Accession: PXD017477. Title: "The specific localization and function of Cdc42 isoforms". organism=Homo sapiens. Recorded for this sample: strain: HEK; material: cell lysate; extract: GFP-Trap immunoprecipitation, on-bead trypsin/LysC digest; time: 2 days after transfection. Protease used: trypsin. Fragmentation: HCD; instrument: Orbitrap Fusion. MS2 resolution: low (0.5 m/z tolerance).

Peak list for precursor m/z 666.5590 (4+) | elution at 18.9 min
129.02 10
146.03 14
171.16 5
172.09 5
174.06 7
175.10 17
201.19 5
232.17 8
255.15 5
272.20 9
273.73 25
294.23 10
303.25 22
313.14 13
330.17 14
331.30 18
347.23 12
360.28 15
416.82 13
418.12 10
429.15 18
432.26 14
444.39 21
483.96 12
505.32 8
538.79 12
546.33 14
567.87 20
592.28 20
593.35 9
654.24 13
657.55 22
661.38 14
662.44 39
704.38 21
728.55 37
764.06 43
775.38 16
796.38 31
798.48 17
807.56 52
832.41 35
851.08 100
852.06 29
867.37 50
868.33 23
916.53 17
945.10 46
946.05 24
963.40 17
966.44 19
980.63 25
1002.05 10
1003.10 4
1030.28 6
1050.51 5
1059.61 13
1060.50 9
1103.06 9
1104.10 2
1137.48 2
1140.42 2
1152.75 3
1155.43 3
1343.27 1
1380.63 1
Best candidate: SALSSASGPDSGIESASVEDQAAQ[+0.9840]GAGGR - fair; SALSSASGPDSGIESASVEDQAAQGAGGR via the M+1 peak - speculative
Deamidation and a 13C precursor both add about 1 Da.
Observed mass: 2662.207 Da
Peak assignments (best match):
- y1, 175.10
- y2, 232.17
- b3-NH3, 255.15
- b3, 272.20
- y6^2, 273.73
- b8^2 or a4, 331.30
- y4, 360.28
- y6, 546.33
- b8, 661.38
- parent-H2O^4, 662.44
- y9-H2O, 798.48
- b19^2, 867.37
- y21^2, 1002.05
- y22^2, 1030.28
- b23-H2O^2, 1050.51
- b23^2, 1059.61
- b25^2, 1152.75